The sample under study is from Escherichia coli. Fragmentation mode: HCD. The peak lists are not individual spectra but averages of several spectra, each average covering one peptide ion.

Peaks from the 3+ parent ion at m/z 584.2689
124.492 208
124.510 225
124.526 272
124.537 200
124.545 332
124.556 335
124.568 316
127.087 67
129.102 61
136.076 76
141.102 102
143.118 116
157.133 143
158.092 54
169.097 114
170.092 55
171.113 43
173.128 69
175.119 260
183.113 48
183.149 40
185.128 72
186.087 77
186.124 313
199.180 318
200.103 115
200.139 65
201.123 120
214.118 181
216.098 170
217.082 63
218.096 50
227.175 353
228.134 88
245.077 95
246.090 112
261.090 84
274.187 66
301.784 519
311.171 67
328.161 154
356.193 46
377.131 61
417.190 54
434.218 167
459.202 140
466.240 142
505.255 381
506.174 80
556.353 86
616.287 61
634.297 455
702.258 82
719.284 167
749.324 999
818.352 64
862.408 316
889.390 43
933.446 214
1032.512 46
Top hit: NVNMMEVAIDEAC[+57.0215]VR
Est. probability: 99%
Mods: carbamidomethylation on C13; Elemental formula: C70H119N21O25S3; Monoisotopic mass: 1749.7848 Da; Explained intensity: 52%; Backbone bonds with an ion: 12 of 14; Species: Escherichia coli; Order not shown by the fragments: N1-V2, M5-E6
Assignments: int VA-CO (143.118), int AI-CO (157.133), y1-NH3 (158.092), int VA (171.113), y1 (175.119), int AI (185.128), a2 (186.124), b2 (214.118), int DE-CO (217.082), int NM-CO (218.096), int DE (245.077), int NM (246.090), int ME (261.090), y2 (274.187), b3 (328.161), int NMM (377.131), y3-NH3 (417.190), y3 (434.218), b4 (459.202), y4 (505.255), int NMME (506.174), y5-H2O (616.287), y5 (634.297), b6-NH3 (702.258), b6 (719.284), y6 (749.324), b7 (818.352), y7 (862.408), b8 (889.390), y8 (933.446), y9 (1032.512)